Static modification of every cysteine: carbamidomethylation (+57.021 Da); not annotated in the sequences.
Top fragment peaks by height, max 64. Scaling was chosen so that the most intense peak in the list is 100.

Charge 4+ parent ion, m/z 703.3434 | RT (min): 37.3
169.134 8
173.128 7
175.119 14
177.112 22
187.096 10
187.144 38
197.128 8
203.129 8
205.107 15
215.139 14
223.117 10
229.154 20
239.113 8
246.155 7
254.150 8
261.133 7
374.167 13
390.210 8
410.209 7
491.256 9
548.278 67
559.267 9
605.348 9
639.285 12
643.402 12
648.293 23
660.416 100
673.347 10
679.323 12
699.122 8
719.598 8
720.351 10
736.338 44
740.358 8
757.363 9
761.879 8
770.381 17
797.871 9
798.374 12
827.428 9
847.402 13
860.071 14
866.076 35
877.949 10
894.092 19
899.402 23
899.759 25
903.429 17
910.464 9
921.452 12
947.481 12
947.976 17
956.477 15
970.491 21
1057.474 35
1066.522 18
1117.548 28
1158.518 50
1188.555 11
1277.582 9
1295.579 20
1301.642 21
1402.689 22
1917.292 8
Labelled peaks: y1 +R = 175.12, y3 +SQ = 390.21, y4 +T = 491.26, y5 +G = 548.28, y6 +M = 679.32, y7 +G = 736.34, y8 +Y = 899.40, y10 +SA = 1057.47, y11 +T = 1158.52, y12 +H = 1295.58, y12 2+ = 648.29, y14 2+ +AI = 740.36, y15 2+ +D = 797.87, y16 2+ +V = 847.40, y25 3+ = 866.08, y26 3+ +T = 899.76, b2 +LT = 215.14, b10 = 970.49, b14 = 1402.69, b19 2+ = 956.48, b21 2+ +YG = 1066.52, y3-NH3 2+ = 187.10, y12-H2O 2+ = 639.29, b2-H2O = 197.13, b3-H2O = 254.15, b19-H2O 2+ = 947.48, a2 = 187.14, int(HT) = 239.11, int(GTSQ) = 374.17, y15 2+ M+1 = 798.37, b19-H2O 2+ M+1 = 947.98
Putative IDs:
#1 LTGLARGDADFVDAIHTSAYGMGTSQR (confidence 99%)
Modified residues: none | Monoisotopic mass: 2809.3453 Da | Precursor error: -0.3 ppm | Matched intensity: 57% | Cleavages seen: 17 of 26 | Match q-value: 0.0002 | Observed mass: 2809.344 Da

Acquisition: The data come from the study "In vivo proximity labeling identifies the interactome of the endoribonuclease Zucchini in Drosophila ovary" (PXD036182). Species: Drosophila melanogaster. Recorded for this sample: material: ovary; extract: streptavidin-enriched biotinylated peptides. The proteins were cleaved with trypsin. Acquired on Orbitrap Eclipse with HCD.